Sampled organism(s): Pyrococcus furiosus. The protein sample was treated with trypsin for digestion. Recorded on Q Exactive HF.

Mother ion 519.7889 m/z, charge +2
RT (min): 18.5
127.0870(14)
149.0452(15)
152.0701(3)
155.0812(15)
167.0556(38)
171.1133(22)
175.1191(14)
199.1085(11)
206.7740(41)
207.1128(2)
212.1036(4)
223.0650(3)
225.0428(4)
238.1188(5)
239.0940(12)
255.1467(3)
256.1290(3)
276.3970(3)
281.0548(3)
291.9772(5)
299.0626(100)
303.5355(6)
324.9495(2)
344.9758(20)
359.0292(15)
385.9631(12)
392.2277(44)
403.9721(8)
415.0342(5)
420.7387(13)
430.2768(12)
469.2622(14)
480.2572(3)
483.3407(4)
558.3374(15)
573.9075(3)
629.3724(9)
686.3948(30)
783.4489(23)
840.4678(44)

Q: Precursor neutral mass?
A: It is 1037.563 Da, since (m/z − 1.00728) × 2 gives that value.

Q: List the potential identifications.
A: TPGPGAQAAIR [high]

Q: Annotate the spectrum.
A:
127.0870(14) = PG-CO internal
149.0452(15) = n/a
152.0701(3) = n/a
155.0812(15) = PG internal
167.0556(38) = n/a
171.1133(22) = a2
175.1191(14) = y1
199.1085(11) = b2
206.7740(41) = n/a
207.1128(2) = n/a
212.1036(4) = GPG internal
223.0650(3) = n/a
225.0428(4) = n/a
238.1188(5) = b3-H2O
239.0940(12) = n/a
255.1467(3) = n/a
256.1290(3) = b3
276.3970(3) = n/a
281.0548(3) = n/a
291.9772(5) = n/a
299.0626(100) = n/a
303.5355(6) = n/a
324.9495(2) = n/a
344.9758(20) = n/a
359.0292(15) = n/a
385.9631(12) = n/a
392.2277(44) = y8++
403.9721(8) = n/a
415.0342(5) = n/a
420.7387(13) = y9++
430.2768(12) = y4
469.2622(14) = y10++
480.2572(3) = n/a
483.3407(4) = n/a
558.3374(15) = y5
573.9075(3) = n/a
629.3724(9) = y6
686.3948(30) = y7
783.4489(23) = y8
840.4678(44) = y9

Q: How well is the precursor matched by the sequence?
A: Against the calculated m/z of 519.7882, the error is +1.4 ppm.